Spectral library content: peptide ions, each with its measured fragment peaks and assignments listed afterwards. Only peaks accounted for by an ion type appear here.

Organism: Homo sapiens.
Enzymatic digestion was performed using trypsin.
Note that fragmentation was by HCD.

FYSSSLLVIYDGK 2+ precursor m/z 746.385
120.080 / 72 F immonium
129.102 / 9 y1-H2O
136.075 / 89 Y immonium
147.112 / 4 y1
185.164 / 4 internal-LV-CO
186.123 / 5 y2-H2O
204.133 / 25 y2
213.159 / 4 internal-LV
251.101 / 7 internal-YS
283.142 / 100 a2
296.195 / 5 internal-SLL-H2O
301.149 / 2 y3-H2O
311.137 / 21 b2
314.205 / 3 internal-SLL
319.159 / 20 y3
326.241 / 4 internal-LLV
380.157 / 5 b3-H2O
392.180 / 5 internal-IYD
398.169 / 5 b3
464.211 / 6 y4-H2O
482.222 / 38 y4
491.247 / 2 internal-VIYD
595.305 / 32 y5
694.373 / 26 y6
807.458 / 20 y7
920.541 / 8 y8
1007.568 / 8 y9
1094.597 / 9 y10
1181.634 / 36 y11
Confidence in the match: 99%

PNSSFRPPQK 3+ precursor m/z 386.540
120.081 / 19 F immonium
129.102 / 100 y1-H2O
130.086 / 66 y1-NH3
147.112 / 72 y1
174.087 / 23 internal-NS-CO
184.108 / 21 a2
202.082 / 30 internal-NS
212.103 / 64 b2
345.170 / 26 b6(2+)
380.865 / 30 precursor-NH3(3+)
393.696 / 31 b7(2+)
430.242 / 22 y7(2+)
469.275 / 37 y4
473.757 / 63 y8(2+)
478.242 / 21 internal-SSFR
522.270 / 34 y9-NH3(2+)
530.781 / 75 y9(2+)
625.382 / 16 y5
772.439 / 41 y6
859.476 / 48 y7
Confidence in the match: 99%

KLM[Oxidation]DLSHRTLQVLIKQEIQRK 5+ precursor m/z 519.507
129.102 / 60 y1-H2O
431.272 / 28 y3
447.243 / 31 b11(3+)
465.280 / 24 y7(2+)
504.247 / 28 b4
516.101 / 55 precursor-NH3(5+)
516.301 / 100 precursor-NH3(5+) iso1
516.501 / 51 precursor-NH3(5+) iso2
516.702 / 35 precursor-NH3(5+) iso3
521.823 / 52 y8(2+)
544.358 / 19 y4
578.365 / 48 y9(2+)
606.331 / 18 b10(2+)
627.899 / 31 y10(2+)
630.718 / 18 y15(3+)
631.052 / 30 y15(3+) iso1
659.728 / 19 y16(3+)
661.848 / 17 b11-NH3(2+)
670.361 / 48 b11(2+)
673.397 / 27 y5
719.895 / 28 b12(2+)
801.457 / 36 y6
Confidence in the match: 99%